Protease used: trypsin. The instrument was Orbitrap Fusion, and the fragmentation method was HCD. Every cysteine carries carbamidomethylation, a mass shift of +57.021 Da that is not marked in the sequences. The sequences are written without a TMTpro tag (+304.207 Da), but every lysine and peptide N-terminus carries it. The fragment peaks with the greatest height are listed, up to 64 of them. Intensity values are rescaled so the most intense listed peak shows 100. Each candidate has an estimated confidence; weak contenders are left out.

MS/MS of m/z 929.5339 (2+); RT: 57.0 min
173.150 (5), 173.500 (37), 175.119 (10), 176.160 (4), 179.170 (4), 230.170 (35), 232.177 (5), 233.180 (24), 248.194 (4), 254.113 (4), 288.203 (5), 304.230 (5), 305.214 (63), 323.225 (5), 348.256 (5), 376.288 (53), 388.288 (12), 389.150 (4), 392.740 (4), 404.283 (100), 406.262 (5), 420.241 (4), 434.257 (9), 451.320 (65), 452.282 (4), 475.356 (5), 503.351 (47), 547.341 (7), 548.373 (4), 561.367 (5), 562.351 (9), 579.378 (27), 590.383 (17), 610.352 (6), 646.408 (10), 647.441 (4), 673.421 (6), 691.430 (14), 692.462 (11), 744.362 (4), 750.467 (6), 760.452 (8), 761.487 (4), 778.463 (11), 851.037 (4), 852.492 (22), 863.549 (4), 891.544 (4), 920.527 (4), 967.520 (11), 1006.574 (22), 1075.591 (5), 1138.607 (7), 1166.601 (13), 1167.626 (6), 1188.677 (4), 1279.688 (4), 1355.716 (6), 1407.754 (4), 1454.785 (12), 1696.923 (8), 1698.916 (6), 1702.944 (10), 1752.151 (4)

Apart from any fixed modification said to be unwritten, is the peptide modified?
Modifications to report: none.

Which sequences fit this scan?
VVSTSLDCLQK (prob. 99%)

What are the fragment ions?
305.214 whole tag, 376.288 a1, 389.150 int LDC, 404.283 b1, 451.320 y1, 475.356 a2, 503.351 b2, 561.367 y2-H2O, 562.351 y2-NH3, 579.378 y2, 590.383 b3, 673.421 b4-H2O, 691.430 b4, 692.462 y3, 750.467 a5, 760.452 b5-H2O, 778.463 b5, 852.492 y4, 863.549 a6, 891.544 b6, 920.527 prec-H2O²⁺, 967.520 y5, 1006.574 b7, 1138.607 a8, 1166.601 b8, 1167.626 y7, 1279.688 b9, 1355.716 y9, 1407.754 b10, 1454.785 y10

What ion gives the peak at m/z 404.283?
At m/z 404.283 the ion is b1, which denotes the first residue (V), charge 1+.